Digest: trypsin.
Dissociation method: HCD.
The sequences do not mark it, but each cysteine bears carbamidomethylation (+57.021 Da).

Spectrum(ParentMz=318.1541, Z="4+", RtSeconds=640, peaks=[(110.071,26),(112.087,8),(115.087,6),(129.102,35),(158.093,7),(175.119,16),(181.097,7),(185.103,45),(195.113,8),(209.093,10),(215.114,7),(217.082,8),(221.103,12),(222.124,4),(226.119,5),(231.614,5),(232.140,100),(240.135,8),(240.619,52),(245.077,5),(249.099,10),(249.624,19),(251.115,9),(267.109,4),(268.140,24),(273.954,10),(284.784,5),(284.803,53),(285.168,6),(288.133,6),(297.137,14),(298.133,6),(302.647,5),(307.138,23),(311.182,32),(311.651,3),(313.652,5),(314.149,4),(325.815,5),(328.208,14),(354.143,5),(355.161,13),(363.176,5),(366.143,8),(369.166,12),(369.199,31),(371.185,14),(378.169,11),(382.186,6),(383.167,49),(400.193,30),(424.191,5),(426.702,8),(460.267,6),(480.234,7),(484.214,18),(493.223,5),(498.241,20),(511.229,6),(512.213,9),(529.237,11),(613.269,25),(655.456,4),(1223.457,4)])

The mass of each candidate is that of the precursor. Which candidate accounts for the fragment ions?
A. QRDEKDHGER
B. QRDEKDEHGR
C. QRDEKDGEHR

B: QRDEKDEHGR.

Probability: 99%
Matched peaks: 175.119 [y1], 232.140 [y2], 369.199 [y3], 185.103 [y3++], 498.241 [y4], 249.624 [y4++], 613.269 [y5], 307.138 [y5++], 371.185 [y6++], 493.223 [y8++], 285.168 [b2], 400.193 [b3], 529.237 [b4], 158.093 [y1-NH3], 215.114 [y2-NH3], 480.234 [y4-H2O], 240.619 [y4-H2O++], 298.133 [y5-H2O++], 426.702 [y7-H2O++], 484.214 [y8-H2O++], 268.140 [b2-NH3], 382.186 [b3-H2O], 383.167 [b3-NH3], 511.229 [b4-H2O], 512.213 [b4-NH3], 378.169 [b6-NH3++], 313.652 [precursor-H2O++++], 217.082 [internal-DE-CO], 245.077 [internal-DE], 249.099 [internal-EH-H2O], 267.109 [internal-EH], 110.071 [imm H], 112.087 [imm R-NH3]